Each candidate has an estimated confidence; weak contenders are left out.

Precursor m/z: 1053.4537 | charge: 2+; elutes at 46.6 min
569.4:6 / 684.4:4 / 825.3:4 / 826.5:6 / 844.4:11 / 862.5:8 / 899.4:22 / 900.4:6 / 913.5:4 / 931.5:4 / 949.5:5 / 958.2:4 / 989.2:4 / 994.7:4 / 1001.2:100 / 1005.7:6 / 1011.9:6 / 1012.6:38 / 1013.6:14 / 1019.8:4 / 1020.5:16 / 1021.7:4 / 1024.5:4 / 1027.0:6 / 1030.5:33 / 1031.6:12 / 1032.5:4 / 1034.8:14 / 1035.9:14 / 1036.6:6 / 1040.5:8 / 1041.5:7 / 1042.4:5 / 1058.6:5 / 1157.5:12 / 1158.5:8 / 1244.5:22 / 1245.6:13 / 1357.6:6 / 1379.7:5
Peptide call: TC(+57.02)EEQTLSVPYNDYGDSK
ID confidence: fairly confident
Molecular formula: C88H132N22O36S
Bonds covered: 6 of 17
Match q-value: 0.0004
Protein match: Astrotactin-1 (Astn1, Q61137)
Residues: 1283-1300
Protein's organism: Mus musculus
Residues the ladder does not order: T1-T6, P10-N12, Y14-K18
Peaks accounted for:
569.4: y5
684.4: y6
844.4: b7-H2O
862.5: b7
931.5: b8-H2O
949.5: b8
1020.5: a9
1030.5: b9-H2O
1040.5: y9-H2O
1058.6: y9
1157.5: y10
1158.5: y10 M+1
1244.5: y11
1245.6: y11 M+1
1357.6: y12

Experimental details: This sample is of Mus musculus origin. Experimental condition: run type: fraction series; material: brain; extract: whole proteome, in-gel tryptic digest; fraction: 4. The peptides come from proteins digested with trypsin. Precursors were fragmented using CID; instrument: LTQ Orbitrap. MS2 resolution: low (0.5 m/z tolerance).